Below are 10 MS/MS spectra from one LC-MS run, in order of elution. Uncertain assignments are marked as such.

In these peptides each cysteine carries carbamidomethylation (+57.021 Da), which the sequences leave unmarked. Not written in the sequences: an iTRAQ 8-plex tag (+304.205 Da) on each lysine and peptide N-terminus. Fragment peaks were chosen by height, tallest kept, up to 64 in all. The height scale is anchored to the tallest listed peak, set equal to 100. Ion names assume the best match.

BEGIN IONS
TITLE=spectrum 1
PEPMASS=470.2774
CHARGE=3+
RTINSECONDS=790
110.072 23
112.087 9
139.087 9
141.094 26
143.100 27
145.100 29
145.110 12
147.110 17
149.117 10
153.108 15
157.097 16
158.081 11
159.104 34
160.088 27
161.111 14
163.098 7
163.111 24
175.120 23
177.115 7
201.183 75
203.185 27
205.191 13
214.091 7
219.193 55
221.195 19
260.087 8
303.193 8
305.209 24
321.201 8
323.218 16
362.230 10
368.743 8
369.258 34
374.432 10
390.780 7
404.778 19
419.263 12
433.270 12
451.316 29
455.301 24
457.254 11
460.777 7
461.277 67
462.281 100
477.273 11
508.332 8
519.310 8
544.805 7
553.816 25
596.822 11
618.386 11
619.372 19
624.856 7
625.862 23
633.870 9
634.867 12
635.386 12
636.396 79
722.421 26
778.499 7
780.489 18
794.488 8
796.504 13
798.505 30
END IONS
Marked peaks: no assignments
Best candidate: unassigned

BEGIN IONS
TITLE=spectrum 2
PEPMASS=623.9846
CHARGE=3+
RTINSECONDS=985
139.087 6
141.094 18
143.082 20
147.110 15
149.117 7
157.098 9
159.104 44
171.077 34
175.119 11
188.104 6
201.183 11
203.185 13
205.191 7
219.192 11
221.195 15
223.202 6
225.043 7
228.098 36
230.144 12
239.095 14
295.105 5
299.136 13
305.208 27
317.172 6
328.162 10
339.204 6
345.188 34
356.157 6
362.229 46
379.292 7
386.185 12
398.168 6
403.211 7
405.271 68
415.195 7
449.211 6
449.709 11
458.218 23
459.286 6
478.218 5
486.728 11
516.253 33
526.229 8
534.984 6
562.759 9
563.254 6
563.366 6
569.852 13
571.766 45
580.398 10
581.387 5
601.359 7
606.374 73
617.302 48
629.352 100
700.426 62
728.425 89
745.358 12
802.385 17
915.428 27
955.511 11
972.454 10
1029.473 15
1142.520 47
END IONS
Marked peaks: no assignments
Best candidate: no confident match

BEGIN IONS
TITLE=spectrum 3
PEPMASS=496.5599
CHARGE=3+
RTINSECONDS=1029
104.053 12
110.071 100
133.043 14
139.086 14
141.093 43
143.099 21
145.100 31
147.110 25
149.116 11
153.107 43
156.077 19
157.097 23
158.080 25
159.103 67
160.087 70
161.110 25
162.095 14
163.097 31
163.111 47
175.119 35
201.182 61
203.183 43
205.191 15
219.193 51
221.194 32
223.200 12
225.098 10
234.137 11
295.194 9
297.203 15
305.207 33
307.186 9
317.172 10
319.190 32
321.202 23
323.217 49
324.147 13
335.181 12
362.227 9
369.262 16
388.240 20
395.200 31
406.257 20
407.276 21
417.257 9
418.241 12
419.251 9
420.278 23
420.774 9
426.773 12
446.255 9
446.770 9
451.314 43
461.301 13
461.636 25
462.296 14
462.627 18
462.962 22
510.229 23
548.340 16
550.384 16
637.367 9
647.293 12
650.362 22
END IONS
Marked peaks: no assignments
Best candidate: unidentified

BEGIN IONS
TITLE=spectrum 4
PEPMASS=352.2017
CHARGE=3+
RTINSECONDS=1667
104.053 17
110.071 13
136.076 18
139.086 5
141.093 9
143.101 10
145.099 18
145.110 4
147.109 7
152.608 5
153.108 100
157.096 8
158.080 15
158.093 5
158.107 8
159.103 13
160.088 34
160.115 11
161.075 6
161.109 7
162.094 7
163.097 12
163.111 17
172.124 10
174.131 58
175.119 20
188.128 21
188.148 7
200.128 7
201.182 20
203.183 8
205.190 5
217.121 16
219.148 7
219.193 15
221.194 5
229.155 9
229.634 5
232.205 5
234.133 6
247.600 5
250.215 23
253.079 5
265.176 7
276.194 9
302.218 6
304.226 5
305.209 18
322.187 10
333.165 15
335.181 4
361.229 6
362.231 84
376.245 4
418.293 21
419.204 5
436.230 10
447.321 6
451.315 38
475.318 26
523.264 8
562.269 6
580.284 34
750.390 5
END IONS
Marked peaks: 175.12 = y1 +R, 322.19 = y2 +F, 436.23 = y3 +N, 523.26 = y4 +S, 580.28 = y5 +G, 362.23 = b1 +G, 475.32 = b2 +L, 158.09 = y1-NH3, 419.20 = y3-NH3, 562.27 = y5-H2O, 447.32 = a2
Best candidate: GLGSNFR, 95%

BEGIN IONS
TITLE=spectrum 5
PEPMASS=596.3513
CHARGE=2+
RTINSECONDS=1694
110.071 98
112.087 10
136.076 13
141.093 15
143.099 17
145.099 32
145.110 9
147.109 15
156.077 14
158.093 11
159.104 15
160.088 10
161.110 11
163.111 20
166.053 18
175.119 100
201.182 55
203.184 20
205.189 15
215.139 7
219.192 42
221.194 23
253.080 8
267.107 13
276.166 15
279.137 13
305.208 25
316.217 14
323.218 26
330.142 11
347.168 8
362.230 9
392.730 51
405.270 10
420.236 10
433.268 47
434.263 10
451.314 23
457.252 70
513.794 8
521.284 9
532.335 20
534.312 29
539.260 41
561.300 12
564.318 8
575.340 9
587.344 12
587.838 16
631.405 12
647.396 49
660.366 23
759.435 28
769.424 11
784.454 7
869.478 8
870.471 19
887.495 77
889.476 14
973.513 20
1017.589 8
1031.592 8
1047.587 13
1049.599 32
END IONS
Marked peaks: 175.12 = y1 +R, 347.17 = y3 +GD, 561.30 = y5 +TL, 660.37 = y6 +V, 759.44 = y7 +V, 433.27 = b1 +Q, 532.34 = b2 +V, 631.41 = b3 +V, 1017.59 = b7, 158.09 = y1-NH3, 330.14 = y3-NH3, 405.27 = a1, 587.34 = parent-H2O^2, 587.84 = parent-NH3^2, 112.09 = imm(R-NH3)
Best candidate: QVVTLGDR, 70% / another sequence or form, 30%

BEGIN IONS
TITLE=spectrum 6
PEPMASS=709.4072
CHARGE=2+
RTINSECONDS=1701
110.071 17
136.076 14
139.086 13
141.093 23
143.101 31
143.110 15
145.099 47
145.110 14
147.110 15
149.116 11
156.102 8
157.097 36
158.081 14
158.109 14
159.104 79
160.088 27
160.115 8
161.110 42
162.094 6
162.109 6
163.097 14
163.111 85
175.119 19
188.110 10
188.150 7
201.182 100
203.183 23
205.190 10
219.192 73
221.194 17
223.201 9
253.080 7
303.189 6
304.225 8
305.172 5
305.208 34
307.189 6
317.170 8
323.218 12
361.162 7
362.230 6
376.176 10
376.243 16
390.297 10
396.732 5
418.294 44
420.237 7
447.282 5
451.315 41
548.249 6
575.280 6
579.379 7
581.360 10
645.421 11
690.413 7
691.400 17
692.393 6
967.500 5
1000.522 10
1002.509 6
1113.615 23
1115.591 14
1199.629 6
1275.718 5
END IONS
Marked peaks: 451.32 = y1 +K, 579.38 = y3 +GA, 1000.52 = y6 +YEE, 418.29 = b1 +L, 581.36 = b2 +Y, 967.50 = b6, 690.41 = y4-H2O, 691.40 = y4-NH3, 692.39 = b3-H2O, 390.30 = a1, 136.08 = imm(Y)
Best candidate: LYEEGAK, 35% / another sequence or form, 65%

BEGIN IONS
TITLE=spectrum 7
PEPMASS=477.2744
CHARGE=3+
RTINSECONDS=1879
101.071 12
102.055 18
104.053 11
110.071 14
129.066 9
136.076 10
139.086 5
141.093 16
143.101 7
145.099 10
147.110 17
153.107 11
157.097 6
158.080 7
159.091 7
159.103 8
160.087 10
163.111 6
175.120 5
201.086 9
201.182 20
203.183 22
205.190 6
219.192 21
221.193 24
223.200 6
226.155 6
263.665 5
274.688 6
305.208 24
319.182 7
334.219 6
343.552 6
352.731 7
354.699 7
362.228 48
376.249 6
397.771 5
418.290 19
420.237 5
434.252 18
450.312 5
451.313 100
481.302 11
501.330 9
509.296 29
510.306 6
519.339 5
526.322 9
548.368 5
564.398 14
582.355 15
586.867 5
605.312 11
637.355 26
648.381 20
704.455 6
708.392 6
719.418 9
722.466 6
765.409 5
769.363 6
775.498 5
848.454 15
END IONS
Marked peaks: 451.31 = y1 +K, 582.36 = y2 +M, 418.29 = b1 +L, 519.34 = b2 +T, 648.38 = b3 +E, 719.42 = b4 +A, 848.45 = b5 +E, 765.41 = y4-NH3, 501.33 = b2-H2O, 102.06 = imm(E), 104.05 = imm(M), 305.21 = cleaved tag
Best candidate: LTEAEMK, 90%

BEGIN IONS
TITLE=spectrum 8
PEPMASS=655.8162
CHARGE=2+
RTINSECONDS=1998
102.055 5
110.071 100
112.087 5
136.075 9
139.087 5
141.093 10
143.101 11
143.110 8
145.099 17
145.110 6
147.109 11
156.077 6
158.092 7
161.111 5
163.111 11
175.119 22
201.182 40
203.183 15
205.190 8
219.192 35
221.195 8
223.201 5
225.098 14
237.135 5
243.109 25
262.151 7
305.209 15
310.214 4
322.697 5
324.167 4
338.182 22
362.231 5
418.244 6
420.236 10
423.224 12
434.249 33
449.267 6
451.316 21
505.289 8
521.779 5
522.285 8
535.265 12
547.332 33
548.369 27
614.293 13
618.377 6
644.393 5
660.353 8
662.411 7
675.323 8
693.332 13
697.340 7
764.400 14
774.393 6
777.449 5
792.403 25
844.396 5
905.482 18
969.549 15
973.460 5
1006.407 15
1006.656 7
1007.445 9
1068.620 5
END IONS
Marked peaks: 175.12 = y1 +R, 338.18 = y2 +Y, 614.29 = y4 +FE, 697.34 = b3 +YND, 973.46 = b5 +FE, 158.09 = y1-NH3, 102.06 = imm(E), 112.09 = imm(R-NH3), 136.08 = imm(Y)
Best candidate: YNDFEYR, 35% / another sequence or form, 65%

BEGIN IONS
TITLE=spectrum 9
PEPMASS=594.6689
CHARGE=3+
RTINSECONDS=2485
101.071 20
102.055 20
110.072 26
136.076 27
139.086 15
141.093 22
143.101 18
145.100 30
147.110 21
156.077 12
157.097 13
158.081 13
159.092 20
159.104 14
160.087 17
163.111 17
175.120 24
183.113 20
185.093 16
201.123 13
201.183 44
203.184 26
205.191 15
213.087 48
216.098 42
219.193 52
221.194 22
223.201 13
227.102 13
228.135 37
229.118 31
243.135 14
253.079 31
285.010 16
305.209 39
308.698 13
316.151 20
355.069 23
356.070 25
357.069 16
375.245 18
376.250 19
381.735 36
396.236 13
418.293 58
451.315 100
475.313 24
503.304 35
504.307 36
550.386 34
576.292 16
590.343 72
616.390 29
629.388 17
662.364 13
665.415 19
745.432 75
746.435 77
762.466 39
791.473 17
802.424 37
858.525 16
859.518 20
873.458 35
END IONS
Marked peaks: 451.32 = y1 +K, 550.39 = y2 +V, 665.42 = y3 +D, 762.47 = y4 +P, 381.74 = y4^2, 418.29 = b1 +L, 475.31 = b2 +G, 590.34 = b3 +D, 802.42 = b5 +PD, 873.46 = b6 +A, 745.43 = y4-NH3
Best candidate: LGDPDAFPDVK, 99%

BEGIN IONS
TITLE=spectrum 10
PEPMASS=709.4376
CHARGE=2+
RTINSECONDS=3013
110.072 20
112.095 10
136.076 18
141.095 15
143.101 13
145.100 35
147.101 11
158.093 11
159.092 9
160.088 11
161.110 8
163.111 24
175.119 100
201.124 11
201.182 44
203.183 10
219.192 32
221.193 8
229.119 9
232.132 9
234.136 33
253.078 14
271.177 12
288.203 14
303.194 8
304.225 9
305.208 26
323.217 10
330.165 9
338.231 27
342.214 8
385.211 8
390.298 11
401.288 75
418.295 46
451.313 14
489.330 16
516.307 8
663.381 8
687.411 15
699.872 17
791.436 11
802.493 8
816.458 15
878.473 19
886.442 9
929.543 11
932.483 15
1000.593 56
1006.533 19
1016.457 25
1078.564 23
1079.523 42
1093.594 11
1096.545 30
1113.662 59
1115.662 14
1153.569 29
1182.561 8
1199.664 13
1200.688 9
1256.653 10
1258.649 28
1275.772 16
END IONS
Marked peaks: 175.12 = y1 +R, 288.20 = y2 +I, 687.41 = y6, 816.46 = y7 +E, 929.54 = y8 +I, 1000.59 = y9 +A, 418.30 = b1 +I, 489.33 = b2 +A, 802.49 = b5 +IEA, 158.09 = y1-NH3, 271.18 = y2-NH3, 1113.66 = b8-NH3, 390.30 = a1, 385.21 = internal AIEA
Best candidate: IAIEAITNIR, 95%

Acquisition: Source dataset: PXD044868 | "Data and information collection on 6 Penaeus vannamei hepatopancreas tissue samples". Source species: Penaeus vannamei. Shrimp (Penaeus vannamei) were injected with dsRNA against interferon regulatory factor (PvIRF) or control EGFP dsRNA, then infected with white spot syndrome virus 12 h later. Hepatopancreas was collected 12 h after infection, pooled into three subgroups per group, and profiled by iTRAQ quantitative proteomics. Conditions of this sample: material: hepatopancreas; treatment: white spot syndrome virus infection; time: 12 h post infection. Digestion was done with trypsin. Instrument of acquisition: Q Exactive HF.